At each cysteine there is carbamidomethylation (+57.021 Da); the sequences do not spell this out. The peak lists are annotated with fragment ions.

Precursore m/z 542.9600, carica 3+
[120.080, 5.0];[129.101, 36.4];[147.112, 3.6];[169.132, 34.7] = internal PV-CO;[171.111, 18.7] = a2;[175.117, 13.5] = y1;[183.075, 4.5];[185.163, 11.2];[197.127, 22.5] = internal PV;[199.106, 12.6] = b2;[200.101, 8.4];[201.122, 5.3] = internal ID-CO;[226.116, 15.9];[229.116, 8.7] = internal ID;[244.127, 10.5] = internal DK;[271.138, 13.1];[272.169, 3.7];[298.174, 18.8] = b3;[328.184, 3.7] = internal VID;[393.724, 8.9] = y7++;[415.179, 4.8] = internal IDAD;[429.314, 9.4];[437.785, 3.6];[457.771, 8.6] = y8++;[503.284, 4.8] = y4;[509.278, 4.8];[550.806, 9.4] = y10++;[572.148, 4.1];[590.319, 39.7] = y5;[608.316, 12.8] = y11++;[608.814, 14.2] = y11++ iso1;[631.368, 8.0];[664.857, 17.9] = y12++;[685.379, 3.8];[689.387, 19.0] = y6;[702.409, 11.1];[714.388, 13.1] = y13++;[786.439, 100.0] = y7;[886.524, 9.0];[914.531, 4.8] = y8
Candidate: TPVIDADKPVSSQLR via the M+1 peak
Probability correct: 90%
Modified residues: none; Elemental formula: C70H120N20O24; Explained intensity: 72%; From protein: Cytoplasmic dynein 1 heavy chain 1 (DYNC1H1, Q14204); Position in protein: 122-136; Organism: Homo sapiens; Observed mass: 1625.858 Da (M+1 peak); Order not fixed by the main ion series: T1-P2, A6-D7, S12-L14

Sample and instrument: This sample is of Homo sapiens origin. Proteins were digested with trypsin. Which fragmentation method? HCD.